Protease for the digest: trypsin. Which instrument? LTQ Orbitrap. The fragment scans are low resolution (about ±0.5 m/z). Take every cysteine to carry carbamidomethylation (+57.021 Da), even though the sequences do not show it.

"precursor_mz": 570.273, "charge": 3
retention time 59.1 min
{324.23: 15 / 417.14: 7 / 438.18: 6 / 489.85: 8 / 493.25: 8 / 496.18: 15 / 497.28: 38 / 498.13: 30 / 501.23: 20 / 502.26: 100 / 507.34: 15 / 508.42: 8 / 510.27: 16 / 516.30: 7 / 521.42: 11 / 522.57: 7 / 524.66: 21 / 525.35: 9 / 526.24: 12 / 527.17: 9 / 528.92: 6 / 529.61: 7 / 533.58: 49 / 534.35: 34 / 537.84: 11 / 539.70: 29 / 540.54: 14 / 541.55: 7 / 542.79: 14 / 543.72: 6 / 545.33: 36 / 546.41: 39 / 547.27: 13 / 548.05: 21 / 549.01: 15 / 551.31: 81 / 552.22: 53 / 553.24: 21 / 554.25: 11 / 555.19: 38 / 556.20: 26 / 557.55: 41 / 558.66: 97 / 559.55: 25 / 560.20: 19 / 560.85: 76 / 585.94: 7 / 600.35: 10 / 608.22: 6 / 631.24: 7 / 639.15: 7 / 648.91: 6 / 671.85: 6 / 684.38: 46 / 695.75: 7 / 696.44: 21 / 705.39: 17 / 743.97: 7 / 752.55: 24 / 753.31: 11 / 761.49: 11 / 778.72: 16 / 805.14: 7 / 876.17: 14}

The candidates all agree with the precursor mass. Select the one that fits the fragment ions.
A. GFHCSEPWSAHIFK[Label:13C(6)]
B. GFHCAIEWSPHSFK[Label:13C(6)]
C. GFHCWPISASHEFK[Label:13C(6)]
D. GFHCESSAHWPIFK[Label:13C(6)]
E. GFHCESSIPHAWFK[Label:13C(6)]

Pick D, GFHCESSAHWPIFK[Label:13C(6)].

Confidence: 0.99
Explained peaks:
| m/z | ion |
|---|---|
| 510.27 | y4 |
| 696.44 | y5 |
| 496.18 | y8 2+ |
| 539.70 | y9 2+ |
| 684.38 | y11 2+ |
| 551.31 | y13 3+ |
| 502.26 | b4 |
| 631.24 | b5 |
| 805.14 | b7 |
| 876.17 | b8 |
| 507.34 | b9 2+ |
| 600.35 | b10 2+ |
| 648.91 | b11 2+ |
| 705.39 | b12 2+ |
| 778.72 | b13 2+ |
| 493.25 | y4-NH3 |
| 324.23 | b3-H2O |